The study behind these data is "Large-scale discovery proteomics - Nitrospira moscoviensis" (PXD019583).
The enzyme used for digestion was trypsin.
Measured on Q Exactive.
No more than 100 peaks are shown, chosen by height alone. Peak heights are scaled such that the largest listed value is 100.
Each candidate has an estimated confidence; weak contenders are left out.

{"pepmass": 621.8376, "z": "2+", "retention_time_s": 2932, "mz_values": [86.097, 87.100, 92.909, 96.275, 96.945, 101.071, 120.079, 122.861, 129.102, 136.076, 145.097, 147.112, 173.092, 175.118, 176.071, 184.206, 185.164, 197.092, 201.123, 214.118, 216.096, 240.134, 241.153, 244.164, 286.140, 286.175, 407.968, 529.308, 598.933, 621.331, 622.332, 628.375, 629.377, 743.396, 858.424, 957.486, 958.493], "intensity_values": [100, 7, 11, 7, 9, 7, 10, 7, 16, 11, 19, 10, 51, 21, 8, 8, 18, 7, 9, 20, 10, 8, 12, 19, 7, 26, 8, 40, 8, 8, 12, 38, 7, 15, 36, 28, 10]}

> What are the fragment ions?
86.097 imm(L/I) | 87.100 imm(L/I) 13C | 145.097 a2 | 173.092 b2 | 175.118 y1 | 201.123 internal-VT | 286.175 b3 | 529.308 y5 | 628.375 y6 | 629.377 y6 13C | 743.396 y7 | 858.424 y8 | 957.486 y9 | 958.493 y9 13C

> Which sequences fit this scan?
TAIVDDVPGVTR
Estimated probability: 99%

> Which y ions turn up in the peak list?
y1, y5, y6, y7, y8 and y9.

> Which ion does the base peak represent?
That peak, m/z 86.097, is imm(L/I): the immonium ion of leucine or isoleucine.